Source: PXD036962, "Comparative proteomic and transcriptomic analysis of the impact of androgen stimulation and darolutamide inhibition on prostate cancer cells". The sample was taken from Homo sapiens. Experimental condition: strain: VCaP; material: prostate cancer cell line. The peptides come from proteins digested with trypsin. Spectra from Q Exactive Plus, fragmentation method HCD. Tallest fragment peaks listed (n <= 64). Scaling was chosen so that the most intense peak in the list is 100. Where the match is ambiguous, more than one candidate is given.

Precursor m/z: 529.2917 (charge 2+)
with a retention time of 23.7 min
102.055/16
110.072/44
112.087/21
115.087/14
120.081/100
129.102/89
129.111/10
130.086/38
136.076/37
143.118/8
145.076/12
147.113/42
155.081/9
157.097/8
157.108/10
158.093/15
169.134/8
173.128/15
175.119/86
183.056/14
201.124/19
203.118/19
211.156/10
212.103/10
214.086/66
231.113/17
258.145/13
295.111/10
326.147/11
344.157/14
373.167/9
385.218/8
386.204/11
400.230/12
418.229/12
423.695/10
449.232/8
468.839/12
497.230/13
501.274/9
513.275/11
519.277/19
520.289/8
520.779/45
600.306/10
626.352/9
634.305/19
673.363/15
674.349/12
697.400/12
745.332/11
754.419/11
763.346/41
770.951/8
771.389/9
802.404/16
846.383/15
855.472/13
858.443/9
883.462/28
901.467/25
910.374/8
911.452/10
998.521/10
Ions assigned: 102.055 Imm-E; 112.087 Imm-R-NH3; 129.111 a1+; 157.108 y1-H2O+; 158.093 y1-NH3+; 175.119 y1+; 344.157 y3-NH3+; 385.218 b3+; 513.275 b4+; 520.289 precursor-H2O++; 520.779 precursor-NH3++; 626.352 b5+; 673.363 y6+; 697.400 b6+; 754.419 b7+; 802.404 y7+; 855.472 a8+; 883.462 b8+; 901.467 y8+
Sequence: RVEQLAGER [secure, 99%]
PTMs: none
Formula: C43H76N16O15
Theoretical neutral mass: 1056.5676 Da
Precursor error: +1.2 ppm
Bond coverage: 8 of 8
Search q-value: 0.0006
Protein match: UDP-N-acetylhexosamine pyrophosphorylase-like protein 1 (UAP1L1, Q3KQV9)
Location: 148-156
Order not shown by the fragments: none